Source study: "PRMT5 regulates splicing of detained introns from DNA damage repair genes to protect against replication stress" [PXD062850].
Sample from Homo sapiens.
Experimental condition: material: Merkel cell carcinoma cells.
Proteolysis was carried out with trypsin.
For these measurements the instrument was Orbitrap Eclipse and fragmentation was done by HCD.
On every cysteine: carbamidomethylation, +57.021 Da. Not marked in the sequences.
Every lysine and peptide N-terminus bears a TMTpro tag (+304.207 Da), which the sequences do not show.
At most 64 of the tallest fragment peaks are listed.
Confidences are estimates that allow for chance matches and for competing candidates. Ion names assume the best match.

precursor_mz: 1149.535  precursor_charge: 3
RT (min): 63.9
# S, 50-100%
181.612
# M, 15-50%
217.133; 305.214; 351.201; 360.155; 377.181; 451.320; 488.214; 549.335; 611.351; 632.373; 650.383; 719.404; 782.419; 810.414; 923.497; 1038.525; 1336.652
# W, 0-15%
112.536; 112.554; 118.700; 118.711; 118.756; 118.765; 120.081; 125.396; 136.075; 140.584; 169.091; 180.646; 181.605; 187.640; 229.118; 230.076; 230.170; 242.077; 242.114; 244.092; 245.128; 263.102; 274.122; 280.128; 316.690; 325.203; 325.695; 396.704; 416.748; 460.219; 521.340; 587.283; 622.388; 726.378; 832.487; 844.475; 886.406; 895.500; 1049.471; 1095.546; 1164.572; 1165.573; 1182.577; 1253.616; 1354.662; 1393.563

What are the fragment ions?
451.320: y1+
611.351: y2+
726.378: y3+
886.406: y4+
1049.471: y5+
1393.563: y8+
549.335: b2+
650.383: b3+
810.414: b4+
923.497: b5+
1038.525: b6+
1095.546: b7+
1182.577: b8+
1253.616: b9+
1354.662: b10+
632.373: b3-H2O+
1164.572: b8-H2O+
1336.652: b10-H2O+
521.340: a2+
622.388: a3+
782.419: a4+
895.500: a5+
217.133: int PF-CO
229.118: int LD
230.076: int ND
244.092: int DQ
245.128: int PF
263.102: int FD
274.122: int CL
360.155: int PFD
488.214: int PFDQ
587.283: int PFDQV
120.081: immonium F
136.075: immonium Y
305.214: cleaved tag

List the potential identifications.
* PFTCLDGSATIPFDQVNDDYCDCK	near certain

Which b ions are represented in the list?
b2, b3, b4, b5, b6, b7, b8, b9 and b10.